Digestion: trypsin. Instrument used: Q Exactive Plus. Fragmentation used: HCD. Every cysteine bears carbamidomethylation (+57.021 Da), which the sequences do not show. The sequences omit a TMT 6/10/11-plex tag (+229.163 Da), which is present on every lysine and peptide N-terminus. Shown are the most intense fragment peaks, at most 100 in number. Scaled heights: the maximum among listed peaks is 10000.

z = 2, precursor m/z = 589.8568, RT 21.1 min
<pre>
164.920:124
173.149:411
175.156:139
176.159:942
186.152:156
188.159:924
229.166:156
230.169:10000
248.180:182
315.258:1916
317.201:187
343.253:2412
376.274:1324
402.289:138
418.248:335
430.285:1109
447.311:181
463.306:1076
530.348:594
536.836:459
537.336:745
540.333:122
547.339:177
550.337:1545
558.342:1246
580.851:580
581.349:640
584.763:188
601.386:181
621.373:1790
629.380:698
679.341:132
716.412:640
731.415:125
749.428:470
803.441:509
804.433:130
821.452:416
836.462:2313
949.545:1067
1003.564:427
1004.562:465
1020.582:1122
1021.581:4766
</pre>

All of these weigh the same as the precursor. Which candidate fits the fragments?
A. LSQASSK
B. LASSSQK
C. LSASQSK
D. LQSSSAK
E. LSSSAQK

A
Matching b and y ions: 12 for A, 4 for B, 8 for C, 7 for D and 6 for E.

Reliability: 99%
Annotated peaks: 376.274 (y1) | 463.306 (y2) | 550.337 (y3) | 621.373 (y4) | 749.428 (y5) | 836.462 (y6) | 343.253 (b1) | 430.285 (b2) | 558.342 (b3) | 629.380 (b4) | 716.412 (b5) | 803.441 (b6) | 731.415 (y5-H2O) | 540.333 (b3-H2O) | 315.258 (a1) | 402.289 (a2) | 530.348 (a3) | 601.386 (a4) | 580.851 (precursor-H2O++) | 581.349 (precursor-NH3++) | 230.169 (intact tag)